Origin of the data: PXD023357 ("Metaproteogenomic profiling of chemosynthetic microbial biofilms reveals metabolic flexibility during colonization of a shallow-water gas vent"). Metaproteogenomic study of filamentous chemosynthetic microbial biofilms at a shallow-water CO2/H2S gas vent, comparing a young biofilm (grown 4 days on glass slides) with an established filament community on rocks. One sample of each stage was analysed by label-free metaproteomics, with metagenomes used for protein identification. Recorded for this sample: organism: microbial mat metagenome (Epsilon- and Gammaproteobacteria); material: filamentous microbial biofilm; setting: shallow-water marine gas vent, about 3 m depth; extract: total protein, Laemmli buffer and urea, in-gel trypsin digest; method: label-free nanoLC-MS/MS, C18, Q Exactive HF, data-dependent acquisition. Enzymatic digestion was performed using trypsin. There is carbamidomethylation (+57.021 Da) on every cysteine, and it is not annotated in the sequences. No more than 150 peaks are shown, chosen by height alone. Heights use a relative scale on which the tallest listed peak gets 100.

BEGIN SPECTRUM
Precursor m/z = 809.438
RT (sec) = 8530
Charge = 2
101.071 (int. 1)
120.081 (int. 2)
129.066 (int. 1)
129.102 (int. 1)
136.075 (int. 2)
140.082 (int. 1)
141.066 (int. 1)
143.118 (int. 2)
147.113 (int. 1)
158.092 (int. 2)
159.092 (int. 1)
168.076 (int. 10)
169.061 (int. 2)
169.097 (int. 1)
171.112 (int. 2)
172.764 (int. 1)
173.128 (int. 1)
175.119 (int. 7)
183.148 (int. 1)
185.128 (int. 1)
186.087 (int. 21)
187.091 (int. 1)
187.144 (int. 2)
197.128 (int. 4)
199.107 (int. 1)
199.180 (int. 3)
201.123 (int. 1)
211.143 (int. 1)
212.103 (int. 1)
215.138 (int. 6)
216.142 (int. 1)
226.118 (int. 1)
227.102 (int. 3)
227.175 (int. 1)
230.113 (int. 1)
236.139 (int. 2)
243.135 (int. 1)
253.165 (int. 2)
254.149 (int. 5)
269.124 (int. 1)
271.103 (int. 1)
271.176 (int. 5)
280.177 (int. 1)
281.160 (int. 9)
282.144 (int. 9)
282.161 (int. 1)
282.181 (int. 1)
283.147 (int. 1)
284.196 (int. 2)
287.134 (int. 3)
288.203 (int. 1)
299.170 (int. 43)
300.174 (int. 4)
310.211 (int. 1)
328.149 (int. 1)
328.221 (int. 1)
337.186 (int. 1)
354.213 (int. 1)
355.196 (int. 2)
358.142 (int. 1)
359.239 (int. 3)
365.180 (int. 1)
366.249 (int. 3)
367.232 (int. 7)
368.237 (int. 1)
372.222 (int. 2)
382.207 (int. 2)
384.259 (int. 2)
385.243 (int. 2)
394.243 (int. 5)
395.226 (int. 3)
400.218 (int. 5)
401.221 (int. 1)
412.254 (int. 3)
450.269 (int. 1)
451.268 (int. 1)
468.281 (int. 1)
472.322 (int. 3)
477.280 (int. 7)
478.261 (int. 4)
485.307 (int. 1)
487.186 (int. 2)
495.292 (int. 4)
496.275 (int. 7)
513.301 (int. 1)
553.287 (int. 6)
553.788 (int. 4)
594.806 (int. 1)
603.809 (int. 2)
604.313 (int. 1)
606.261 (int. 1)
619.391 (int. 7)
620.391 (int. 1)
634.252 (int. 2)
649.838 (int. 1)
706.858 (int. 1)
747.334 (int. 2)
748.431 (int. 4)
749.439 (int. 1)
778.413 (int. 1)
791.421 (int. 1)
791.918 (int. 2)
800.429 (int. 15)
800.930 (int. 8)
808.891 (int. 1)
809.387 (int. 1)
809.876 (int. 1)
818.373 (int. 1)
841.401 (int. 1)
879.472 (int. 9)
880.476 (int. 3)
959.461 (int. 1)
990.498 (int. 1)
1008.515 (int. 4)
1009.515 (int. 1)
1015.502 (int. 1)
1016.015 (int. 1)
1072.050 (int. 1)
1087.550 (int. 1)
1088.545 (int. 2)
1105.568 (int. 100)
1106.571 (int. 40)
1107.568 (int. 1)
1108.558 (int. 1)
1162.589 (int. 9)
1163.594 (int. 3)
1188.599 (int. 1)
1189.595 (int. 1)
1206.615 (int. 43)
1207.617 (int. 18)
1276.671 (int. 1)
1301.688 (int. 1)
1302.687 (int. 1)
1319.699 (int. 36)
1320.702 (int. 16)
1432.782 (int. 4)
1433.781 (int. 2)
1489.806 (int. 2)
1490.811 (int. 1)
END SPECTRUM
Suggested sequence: QGIITPEMEFIAIR - 50%; else QGIITPEMEFIALR - 50%
Measured neutral mass: 1616.861 Da
Identified fragments, assuming the first:
- 101.07: a1
- 120.08: immonium F
- 143.12: int. GI-28
- 158.09: a2
- 168.08: b2-18
- 169.06: b2-17
- 171.11: int. GI
- 175.12: y1
- 185.13: int. IA
- 186.09: b2
- 187.09: b2 M+1
- 187.14: int. IT-28
- 197.13: int. IT-18
- 199.11: int. TP
- 199.18: int. II-28
- 215.14: int. IT
- 216.14: int. IT M+1
- 227.10: int. PE
- 227.18: int. II
- 271.18: a3
- 281.16: b3-18
- 282.14: b3-17
- 282.16: b3-18 M+1
- 283.15: b3-17 M+1
- 284.20: int. GII
- 288.20: y2
- 299.17: b3
- 300.17: b3 M+1
- 310.21: int. IIT-18
- 328.15: int. TPE
- 328.22: int. IIT
- 358.14: int. PEM
- 359.24: y3
- 384.26: a4
- 385.24: int. GIIT
- 394.24: b4-18
- 395.23: b4-17
- 412.25: b4
- 472.32: y4
- 485.31: a5
- 487.19: int. PEME
- 495.29: b5-18
- 496.28: b5-17
- 513.30: b5
- 553.29: y9^2+
- 553.79: y9^2+ M+1
- 594.81: y10-18^2+
- 603.81: y10^2+
- 604.31: y10^2+ M+1
- 619.39: y5
- 620.39: y5 M+1
- 634.25: int. PEMEF
- 747.33: int. PEMEFI
- 748.43: y6
- 749.44: y6 M+1
- 800.43: p-18^2+
- 800.93: p-18^2+ M+1
- 879.47: y7
- 880.48: y7 M+1
- 990.50: y8-18
- 1008.52: y8
- 1009.52: y8 M+1
- 1087.55: y9-18
- 1088.55: y9-17
- 1105.57: y9
- 1106.57: y9 M+1
- 1107.57: y9 M+2
- 1188.60: y10-18
- 1189.60: y10-18 M+1
- 1206.62: y10
- 1207.62: y10 M+1
- 1301.69: y11-18
- 1302.69: y11-18 M+1
- 1319.70: y11
- 1320.70: y11 M+1
- 1432.78: y12
- 1433.78: y12 M+1
- 1489.81: y13
- 1490.81: y13 M+1